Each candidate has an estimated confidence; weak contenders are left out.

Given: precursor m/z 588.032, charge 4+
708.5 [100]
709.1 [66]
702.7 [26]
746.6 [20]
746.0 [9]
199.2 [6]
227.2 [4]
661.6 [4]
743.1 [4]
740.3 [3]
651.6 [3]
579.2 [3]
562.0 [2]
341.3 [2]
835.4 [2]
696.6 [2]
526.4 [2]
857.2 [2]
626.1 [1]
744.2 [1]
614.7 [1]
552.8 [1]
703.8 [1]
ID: IIGDHTDLYAQGYFDYDSKK (high, 90%)
Formula: C107H153N25O35; Monoisotopic mass: 2348.0961 Da; Share of listed intensity explained: 58%; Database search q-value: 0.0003; Protein match: Pyruvate:ferredoxin oxidoreductase (nifJ, A0AAC9W427); Residues: 439-458; Protein's organism: Eubacterium limosum
Explained peaks:
708.5 [100] y18+++
709.1 [66] n/a
702.7 [26] y18-H2O+++ or y18-NH3+++
746.6 [20] n/a
746.0 [9] y19+++
199.2 [6] a2
227.2 [4] b2
661.6 [4] y11++
743.1 [4] y12++
740.3 [3] n/a
651.6 [3] n/a
579.2 [3] n/a
562.0 [2] y9++
341.3 [2] n/a
835.4 [2] n/a
696.6 [2] n/a
526.4 [2] n/a
857.2 [2] n/a
626.1 [1] n/a
744.2 [1] n/a
614.7 [1] n/a
552.8 [1] n/a
703.8 [1] n/a

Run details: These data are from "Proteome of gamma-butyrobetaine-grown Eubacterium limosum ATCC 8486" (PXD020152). Sample from Eubacterium limosum. Conditions of this sample: strain: ATCC 8486; genome: CP019962.1; material: cells; treatment: gamma-butyrobetaine as growth substrate; dose: 50 mM; medium: defined anaerobic low salt medium. The digestion used trypsin. Acquired on Orbitrap Fusion. MS2 resolution: low (0.5 m/z tolerance).